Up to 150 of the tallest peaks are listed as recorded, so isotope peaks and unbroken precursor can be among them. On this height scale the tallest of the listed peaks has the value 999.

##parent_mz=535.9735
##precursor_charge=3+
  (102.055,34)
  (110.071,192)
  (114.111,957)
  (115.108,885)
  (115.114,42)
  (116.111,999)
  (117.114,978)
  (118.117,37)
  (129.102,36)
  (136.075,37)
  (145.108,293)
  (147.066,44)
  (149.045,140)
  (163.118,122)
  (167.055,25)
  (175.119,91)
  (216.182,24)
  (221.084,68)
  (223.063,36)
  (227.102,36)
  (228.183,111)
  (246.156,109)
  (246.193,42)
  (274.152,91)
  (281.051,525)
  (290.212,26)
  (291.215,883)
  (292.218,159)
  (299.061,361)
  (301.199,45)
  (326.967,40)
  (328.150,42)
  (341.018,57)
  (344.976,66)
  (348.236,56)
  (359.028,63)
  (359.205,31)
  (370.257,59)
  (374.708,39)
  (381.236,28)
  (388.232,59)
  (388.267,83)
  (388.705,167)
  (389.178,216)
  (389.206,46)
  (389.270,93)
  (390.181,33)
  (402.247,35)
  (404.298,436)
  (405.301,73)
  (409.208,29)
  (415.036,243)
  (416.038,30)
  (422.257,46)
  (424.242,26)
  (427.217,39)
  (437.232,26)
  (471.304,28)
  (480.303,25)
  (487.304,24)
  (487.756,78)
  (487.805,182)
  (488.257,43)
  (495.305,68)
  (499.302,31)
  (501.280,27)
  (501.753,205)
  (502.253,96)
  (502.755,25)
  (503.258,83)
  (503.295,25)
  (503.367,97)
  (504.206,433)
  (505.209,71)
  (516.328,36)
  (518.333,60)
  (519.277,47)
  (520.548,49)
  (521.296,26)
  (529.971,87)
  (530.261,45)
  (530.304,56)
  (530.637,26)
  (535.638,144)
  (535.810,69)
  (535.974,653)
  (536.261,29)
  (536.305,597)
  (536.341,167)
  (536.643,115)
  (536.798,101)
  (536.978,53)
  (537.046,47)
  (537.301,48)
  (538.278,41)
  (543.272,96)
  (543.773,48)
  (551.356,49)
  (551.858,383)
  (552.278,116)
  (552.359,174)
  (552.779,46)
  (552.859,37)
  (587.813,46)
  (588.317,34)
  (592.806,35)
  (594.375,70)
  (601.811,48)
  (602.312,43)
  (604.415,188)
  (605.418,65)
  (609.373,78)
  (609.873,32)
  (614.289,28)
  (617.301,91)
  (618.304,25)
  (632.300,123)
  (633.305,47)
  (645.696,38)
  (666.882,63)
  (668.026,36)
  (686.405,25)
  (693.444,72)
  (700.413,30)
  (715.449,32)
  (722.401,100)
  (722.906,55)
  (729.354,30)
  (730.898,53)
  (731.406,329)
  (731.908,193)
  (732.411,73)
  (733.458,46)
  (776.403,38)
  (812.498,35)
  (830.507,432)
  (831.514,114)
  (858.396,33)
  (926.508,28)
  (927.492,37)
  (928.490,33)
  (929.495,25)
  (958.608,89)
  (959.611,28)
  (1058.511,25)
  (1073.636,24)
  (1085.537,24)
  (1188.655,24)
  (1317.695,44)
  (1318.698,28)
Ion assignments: 116.111 reporter ion, 117.114 reporter ion, 114.111 reporter ion, 115.108 reporter ion, 291.215 y1+, 535.974 precursor+++, 536.305 precursor+++ 13C, 404.298 y2+, 504.206 b3+, 830.507 y6+, 551.858 y7++, 145.108 cleaved tag, 389.178 b2+, 501.753 b6++, 604.415 y4+, 552.359 y7++ 13C, 388.705 b4++, 292.218 y1+ 13C, 552.278 b7++, 536.643 precursor+++ 13C2, 831.514 y6+ 13C, 246.156 a1+, 503.367 y3+, 502.253 b6++ 13C, 543.272 b7-H2O++, 274.152 b1+, 529.971 precursor-H2O+++, 503.258 internal-DDK(itraq4), 609.373 y8++, 405.301 y2+ 13C, 505.209 b3+ 13C, 605.418 y4+ 13C, 666.882 y9++, 370.257 internal-K(itraq4)P, 388.232 internal-DK(itraq4), 530.304 precursor-H2O+++ 13C, 536.978 precursor+++ 13C3, 543.773 b7-H2O++ 13C, 601.811 b8++, 389.206 b4++ 13C, 552.779 b7++ 13C, 733.458 y5+, 602.312 b8++ 13C, 115.114 reporter ion, 328.150 internal-PET, 427.217 internal-PETV, 776.403 b4+, 552.859 y7++ 13C2, 118.117 reporter ion 13C, 227.102 internal-PE, 592.806 b8-H2O++, 812.498 y6-H2O+, 102.055 Imm-E, 390.181 b2+ 13C, 609.873 y8++ 13C, 715.449 y5-H2O+, 499.302 internal-K(itraq4)PE, 437.232 b5++, 530.637 precursor-H2O+++ 13C2, 502.755 b6++ 13C2, 1085.537 b7-H2O+
Sequences that fit:
  (itraq4)-EDDK(itraq4)PETVIK(itraq4) | confident
PTMs: an iTRAQ 4-plex tag on the N-terminus, an iTRAQ 4-plex tag on K4 and an iTRAQ 4-plex tag on K10 | Chemical formula: C62[13C]9H120N15[15N]3O23 | Mass error: -0.0 ppm | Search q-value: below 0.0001 | Protein: GTP:AMP phosphotransferase AK3, mitochondrial (Ak3, Q9WTP7) | Observed mass: 1604.899 Da | Residues the ladder does not order: none

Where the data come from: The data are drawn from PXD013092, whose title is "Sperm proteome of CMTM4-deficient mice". The sample was obtained from Mus musculus. Sample conditions: material: sperm; itraq mix: Cmtm4 knockout and wild type. Enzyme: trypsin. Measured on Q Exactive.